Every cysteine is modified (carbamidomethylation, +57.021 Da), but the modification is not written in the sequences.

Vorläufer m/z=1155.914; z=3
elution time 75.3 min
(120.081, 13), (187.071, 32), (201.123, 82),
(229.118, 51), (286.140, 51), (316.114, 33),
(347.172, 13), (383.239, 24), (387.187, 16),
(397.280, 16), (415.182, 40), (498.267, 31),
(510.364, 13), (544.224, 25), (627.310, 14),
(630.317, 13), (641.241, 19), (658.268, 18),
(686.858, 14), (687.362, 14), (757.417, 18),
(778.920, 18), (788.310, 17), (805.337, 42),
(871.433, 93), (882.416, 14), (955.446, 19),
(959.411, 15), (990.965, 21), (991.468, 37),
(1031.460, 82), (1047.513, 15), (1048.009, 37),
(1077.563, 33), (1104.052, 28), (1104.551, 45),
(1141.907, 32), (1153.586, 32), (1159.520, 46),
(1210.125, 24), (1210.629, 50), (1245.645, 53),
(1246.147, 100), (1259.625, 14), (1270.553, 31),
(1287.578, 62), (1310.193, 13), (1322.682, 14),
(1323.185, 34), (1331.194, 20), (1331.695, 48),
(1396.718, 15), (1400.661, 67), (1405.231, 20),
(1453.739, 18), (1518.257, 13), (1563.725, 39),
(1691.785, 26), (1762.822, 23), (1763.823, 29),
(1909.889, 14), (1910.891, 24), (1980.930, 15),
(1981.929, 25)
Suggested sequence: DLGEENFK(carb)ALVLIAFAQYLQQCPFEDHVK (high, 99%)
Explained intensity: 88%
From protein: Albumin (ALB, P02768)
Location: 37-65
Neutral mass: 3464.720 Da
Order taken from the database: D1-L2, P23-F24, H27-K29
Marked peaks:
(120.081, 13) [F immonium], (187.071, 32) [internal GE], (201.123, 82) [a2],
(229.118, 51) [b2], (286.140, 51) [b3], (316.114, 33) [internal GEE],
(347.172, 13) [internal FAQ], (383.239, 24) [y3], (387.187, 16) [a4],
(397.280, 16) [internal ALVL], (415.182, 40) [b4], (498.267, 31) [y4],
(510.364, 13) [?], (544.224, 25) [b5], (627.310, 14) [y5],
(630.317, 13) [b11++], (641.241, 19) [b6-NH3], (658.268, 18) [b6],
(686.858, 14) [b12++], (687.362, 14) [b12++ 13C], (757.417, 18) [?],
(778.920, 18) [b14++], (788.310, 17) [b7-NH3], (805.337, 42) [b7],
(871.433, 93) [y7], (882.416, 14) [?], (955.446, 19) [y15++],
(959.411, 15) [b8-NH3], (990.965, 21) [y16++], (991.468, 37) [y16++ 13C],
(1031.460, 82) [y8], (1047.513, 15) [y17++], (1048.009, 37) [?],
(1077.563, 33) [?], (1104.052, 28) [y18++], (1104.551, 45) [y18++ 13C],
(1141.907, 32) [?], (1153.586, 32) [y19++], (1159.520, 46) [y9],
(1210.125, 24) [y20++], (1210.629, 50) [y20++ 13C], (1245.645, 53) [y21++],
(1246.147, 100) [y21++ 13C], (1259.625, 14) [b11], (1270.553, 31) [y10-NH3],
(1287.578, 62) [y10], (1310.193, 13) [?], (1322.682, 14) [y22-NH3++],
(1323.185, 34) [y22-NH3++ 13C], (1331.194, 20) [y22++], (1331.695, 48) [y22++ 13C],
(1396.718, 15) [?], (1400.661, 67) [y11], (1405.231, 20) [?],
(1453.739, 18) [?], (1518.257, 13) [?], (1563.725, 39) [y12],
(1691.785, 26) [y13], (1762.822, 23) [y14], (1763.823, 29) [y14 13C],
(1909.889, 14) [y15], (1910.891, 24) [y15 13C], (1980.930, 15) [y16],
(1981.929, 25) [y16 13C]

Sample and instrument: In terms of species, the sample is from Homo sapiens. Sample conditions: clinical group: histologically normal; time: adult; material: adrenal gland; extract: SDS-PAGE gel protein fractionation; method: gel fractionation, LTQ Orbitrap Velos; fraction: 04. Peptides were generated by digestion with trypsin. MS2 fragmentation method: HCD.